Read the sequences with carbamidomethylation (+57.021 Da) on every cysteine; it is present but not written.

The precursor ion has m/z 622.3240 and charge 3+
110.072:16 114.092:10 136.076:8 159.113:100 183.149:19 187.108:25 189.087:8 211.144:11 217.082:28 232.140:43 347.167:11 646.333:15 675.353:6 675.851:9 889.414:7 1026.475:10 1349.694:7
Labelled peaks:
232.140 → y2
347.167 → y3
646.333 → y5
889.414 → y7
1026.475 → y8
1349.694 → y11
675.353 → y11(2+)
187.108 → b2
159.113 → a2
183.149 → internal-LP-CO
189.087 → internal-SE-CO
211.144 → internal-LP
217.082 → internal-SE
110.072 → H immonium
675.851 → y11(2+) 13C
Best candidate: SVSELPILHQDWLN[Deamidated]GR
Confidence in the match: 0.90
Modified residues: deamidation on N14 | Calculated mass: 1863.9479 Da | Share of listed intensity explained: 94% | Precursor neutral mass: 1863.950 Da | Order not fixed by the main ion series: S1-V2, S3-L5, P6-L8, Q10-D11, W12-L13, G15-R16

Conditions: Species of origin: Rattus norvegicus. The sample: method: nanoLC-MS/MS, data-dependent acquisition, label-free. The peptides result from digestion with trypsin.